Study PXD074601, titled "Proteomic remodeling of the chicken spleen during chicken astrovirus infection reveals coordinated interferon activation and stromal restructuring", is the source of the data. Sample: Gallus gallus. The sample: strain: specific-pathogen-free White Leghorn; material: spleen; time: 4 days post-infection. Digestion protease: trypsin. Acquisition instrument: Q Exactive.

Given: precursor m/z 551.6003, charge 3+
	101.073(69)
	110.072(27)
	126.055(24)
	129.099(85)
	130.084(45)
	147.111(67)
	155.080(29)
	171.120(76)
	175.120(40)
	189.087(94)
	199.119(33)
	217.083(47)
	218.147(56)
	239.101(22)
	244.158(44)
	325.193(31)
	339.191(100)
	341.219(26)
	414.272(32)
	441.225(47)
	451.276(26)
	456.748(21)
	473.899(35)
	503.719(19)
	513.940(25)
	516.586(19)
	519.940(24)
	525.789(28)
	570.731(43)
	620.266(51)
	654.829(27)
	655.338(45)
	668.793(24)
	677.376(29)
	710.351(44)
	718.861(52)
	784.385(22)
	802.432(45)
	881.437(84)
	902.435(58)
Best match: SEQEEHREDVPVAK
Posterior probability: 99%
PTMs: none
Elemental formula: C68H109N21O27
Share of listed intensity explained: 37%
Protein match: R3H domain and coiled-coil containing 1 (R3HCC1, A0A8V0ZIZ7)
Species: Gallus gallus
Measured neutral mass: 1651.779 Da
Matched peaks: 110.072 -> immonium H, 130.084 -> y1-NH3, 147.111 -> y1, 189.087 -> a2, 217.083 -> b2, 218.147 -> y2, 414.272 -> y4, 525.789 -> y9^2, 570.731 -> b9^2, 620.266 -> b10^2, 654.829 -> y11^2, 668.793 -> b11^2, 710.351 -> y12-NH3^2, 718.861 -> y12^2